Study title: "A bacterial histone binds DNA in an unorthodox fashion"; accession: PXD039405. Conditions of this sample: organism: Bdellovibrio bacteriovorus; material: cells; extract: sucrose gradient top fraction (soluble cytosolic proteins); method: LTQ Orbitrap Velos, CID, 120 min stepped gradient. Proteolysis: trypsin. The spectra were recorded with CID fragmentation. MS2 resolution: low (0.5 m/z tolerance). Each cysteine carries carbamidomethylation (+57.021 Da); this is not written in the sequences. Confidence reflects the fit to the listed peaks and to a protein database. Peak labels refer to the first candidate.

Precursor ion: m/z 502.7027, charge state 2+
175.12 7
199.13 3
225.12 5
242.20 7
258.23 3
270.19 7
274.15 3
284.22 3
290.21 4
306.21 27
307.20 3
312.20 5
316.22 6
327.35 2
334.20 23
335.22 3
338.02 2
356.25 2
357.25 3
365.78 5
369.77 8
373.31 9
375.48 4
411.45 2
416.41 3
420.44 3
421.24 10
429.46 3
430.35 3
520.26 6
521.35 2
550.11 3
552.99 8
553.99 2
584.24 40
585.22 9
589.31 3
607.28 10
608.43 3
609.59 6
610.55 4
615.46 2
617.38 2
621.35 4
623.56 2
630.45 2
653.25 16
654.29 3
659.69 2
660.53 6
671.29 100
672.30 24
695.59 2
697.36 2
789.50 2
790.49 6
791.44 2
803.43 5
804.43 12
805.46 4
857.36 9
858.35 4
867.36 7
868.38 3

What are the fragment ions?
y_1 (175.12) | y_2 (290.21) | y_4 (584.24) | y_5 (671.29) | y_6 (857.36) | b_2 (334.20) | b_3 (421.24) | y_5-H2O (653.25) | a_2 (306.21) | y_4 iso1 (585.22) | y_5 iso1 (672.30) | y_6 iso1 (858.35)

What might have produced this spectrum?
M[+15.9949]WSFM[+15.9949]DR (confidence 99%)

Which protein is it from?
Large ribosomal subunit protein uL5 (rplE, Q6MJ25, Bdellovibrio bacteriovorus), residues 96 to 102.

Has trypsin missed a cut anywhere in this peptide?
No site was missed.

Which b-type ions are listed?
b2 and b3.